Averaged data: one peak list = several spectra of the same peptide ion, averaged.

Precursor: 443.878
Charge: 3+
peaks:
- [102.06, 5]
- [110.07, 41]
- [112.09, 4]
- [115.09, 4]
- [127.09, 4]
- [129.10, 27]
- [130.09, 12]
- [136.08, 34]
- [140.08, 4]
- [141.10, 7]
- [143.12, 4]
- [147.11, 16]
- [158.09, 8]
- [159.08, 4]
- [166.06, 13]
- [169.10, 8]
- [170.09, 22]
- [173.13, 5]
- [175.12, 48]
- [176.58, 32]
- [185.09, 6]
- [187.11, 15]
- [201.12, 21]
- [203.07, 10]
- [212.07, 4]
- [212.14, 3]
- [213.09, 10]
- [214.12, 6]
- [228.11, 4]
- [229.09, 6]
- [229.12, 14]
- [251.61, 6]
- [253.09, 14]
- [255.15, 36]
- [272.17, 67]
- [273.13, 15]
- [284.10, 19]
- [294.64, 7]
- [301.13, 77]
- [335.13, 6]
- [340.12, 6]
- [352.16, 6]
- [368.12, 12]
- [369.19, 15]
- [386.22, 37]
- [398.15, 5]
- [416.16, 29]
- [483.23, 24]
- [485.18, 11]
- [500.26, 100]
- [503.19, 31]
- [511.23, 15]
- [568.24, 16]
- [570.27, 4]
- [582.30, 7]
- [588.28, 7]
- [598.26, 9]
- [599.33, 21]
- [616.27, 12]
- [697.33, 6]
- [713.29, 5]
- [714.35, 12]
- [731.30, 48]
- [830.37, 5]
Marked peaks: Imm-H 110.07, Imm-R-NH3 112.09, Imm-Y 136.08, y_1-NH3 158.09, int. SL-CO 173.13, y_1 175.12, int. SL 201.12, int. DS 203.07, int. VN 214.12, int. NN 229.09, int. LD 229.12, int. HD 253.09, y_2-NH3 255.15, y_2 272.17, a_2 273.13, b_2 301.13, int. HDS 340.12, y_3-NH3 369.19, y_3 386.22, b_3-H2O 398.15, b_3 416.16, y_4-NH3 483.23, b_4-H2O 485.18, y_4 500.26, b_4 503.19, y_5-NH3 582.30, a_5 588.28, b_5-H2O 598.26, y_5 599.33, b_5 616.27, y_6-NH3 697.33, b_6-H2O 713.29, y_6 714.35, b_6 731.30, b_7 830.37
Plausible peptides:
* YHDSLDVNNPR, 99%
Modifications: none
Explained intensity: 73%
Bonds covered: 9 of 10
Protein: Citrate synthase (gltA, P0ABH7)
Position in protein: 146-156
Residues whose order the peaks leave open: Y1-H2

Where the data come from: In terms of species, the sample is from Escherichia coli. Frag. method: HCD.